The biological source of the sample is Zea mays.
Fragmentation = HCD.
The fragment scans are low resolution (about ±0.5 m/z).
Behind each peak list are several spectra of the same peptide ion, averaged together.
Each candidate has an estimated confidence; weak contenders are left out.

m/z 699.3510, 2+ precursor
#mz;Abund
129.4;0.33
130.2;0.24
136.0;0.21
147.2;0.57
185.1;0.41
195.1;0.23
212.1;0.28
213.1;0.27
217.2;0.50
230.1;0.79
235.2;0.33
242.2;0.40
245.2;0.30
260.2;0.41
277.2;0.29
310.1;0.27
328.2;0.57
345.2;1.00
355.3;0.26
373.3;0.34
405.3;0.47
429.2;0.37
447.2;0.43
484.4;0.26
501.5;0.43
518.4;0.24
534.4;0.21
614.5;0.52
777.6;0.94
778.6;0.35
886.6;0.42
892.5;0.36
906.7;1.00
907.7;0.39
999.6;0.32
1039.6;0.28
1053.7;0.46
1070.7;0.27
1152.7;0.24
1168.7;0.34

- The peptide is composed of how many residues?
  11 residues.

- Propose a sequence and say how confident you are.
  DNDFEYLQIIK
Chance of being right: 0.99
Next best: none close

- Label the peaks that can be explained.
  345.2 → b3
906.7 → y7
777.6 → y6
230.1 → b2
147.2 → y1
328.2 → b3-NH3
614.5 → y5
1053.7 → y8
501.5 → y4
260.2 → y2
242.2 → y2-H2O
907.7 → y7 isotope
778.6 → y6 isotope
1168.7 → y9
373.3 → y3
212.1 → b2-H2O
355.3 → y3-H2O
484.4 → y4-NH3
518.4 → y8-H2O 2+
136.0 → immonium Y

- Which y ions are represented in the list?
  y1, y2, y3, y4, y5, y6, y7, y8 and y9.